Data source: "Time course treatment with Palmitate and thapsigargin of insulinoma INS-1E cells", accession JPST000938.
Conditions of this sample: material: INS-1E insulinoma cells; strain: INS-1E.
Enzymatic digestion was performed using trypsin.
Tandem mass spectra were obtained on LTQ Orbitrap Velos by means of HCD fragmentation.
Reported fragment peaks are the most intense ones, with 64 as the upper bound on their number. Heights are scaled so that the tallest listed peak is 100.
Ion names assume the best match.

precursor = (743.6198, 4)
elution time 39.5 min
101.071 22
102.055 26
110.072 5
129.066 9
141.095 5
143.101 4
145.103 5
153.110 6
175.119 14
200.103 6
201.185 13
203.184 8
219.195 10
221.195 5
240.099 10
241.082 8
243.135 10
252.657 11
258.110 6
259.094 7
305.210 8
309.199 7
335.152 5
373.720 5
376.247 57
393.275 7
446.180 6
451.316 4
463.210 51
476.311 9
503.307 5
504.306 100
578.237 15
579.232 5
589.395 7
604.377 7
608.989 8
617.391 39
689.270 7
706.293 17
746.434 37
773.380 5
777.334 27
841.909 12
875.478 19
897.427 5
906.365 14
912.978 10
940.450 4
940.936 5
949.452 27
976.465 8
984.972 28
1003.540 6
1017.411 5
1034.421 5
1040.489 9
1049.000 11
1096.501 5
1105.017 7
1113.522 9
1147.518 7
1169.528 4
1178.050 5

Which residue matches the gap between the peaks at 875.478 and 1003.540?
The gap equals 128.062 and corresponds to glutamine (Q), which has a residue mass of 128.059.

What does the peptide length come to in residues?
The peptide is 22 residues long.

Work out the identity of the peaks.
y_1 at 175.12 | y_2 at 335.15 | y_3 at 463.21 | y_4 at 578.24 | y_5 at 706.29 | y_6 at 777.33 | y_7 at 906.37 | y_8 at 1034.42 | y_9 at 1147.52 | y_12^2 at 773.38 | y_13^2 at 841.91 | y_15^2 at 949.45 | y_16^2 at 984.97 | y_17^2 at 1049.00 | y_18^2 at 1113.52 | y_19^2 at 1178.05 | b_1 at 376.25 | b_2 at 504.31 | b_3 at 617.39 | b_4 at 746.43 | b_5 at 875.48 | b_6 at 1003.54 | b_13^2 at 912.98 | b_13^3 at 608.99 | y_3-NH3 at 446.18 | y_5-NH3 at 689.27 | y_8-NH3 at 1017.41 | y_14-NH3^2 at 897.43 | y_15-H2O^2 at 940.45 | y_15-NH3^2 at 940.94 | y_16-NH3^2 at 976.47 | y_17-NH3^2 at 1040.49 | y_18-NH3^2 at 1105.02 | y_19-NH3^2 at 1169.53 | a_2 at 476.31 | a_3 at 589.40 | int. QA at 200.10 | int. EQ-H2O at 240.10 | int. EE-H2O at 241.08 | int. LE at 243.14 | int. EQ at 258.11 | int. EE at 259.09 | imm Q at 101.07 | imm E at 102.06 | imm H at 110.07 | tag ion at 305.21 | y_4 13C at 579.23

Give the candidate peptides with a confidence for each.
(itraq8)-AQLEEQASQHRLELQEAQDQC(cam)R [secure]

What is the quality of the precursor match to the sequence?
The calculated m/z equals 743.6203; accordingly, the error equals -0.7 ppm.

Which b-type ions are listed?
b1, b2, b3, b4, b5, b6 and b13.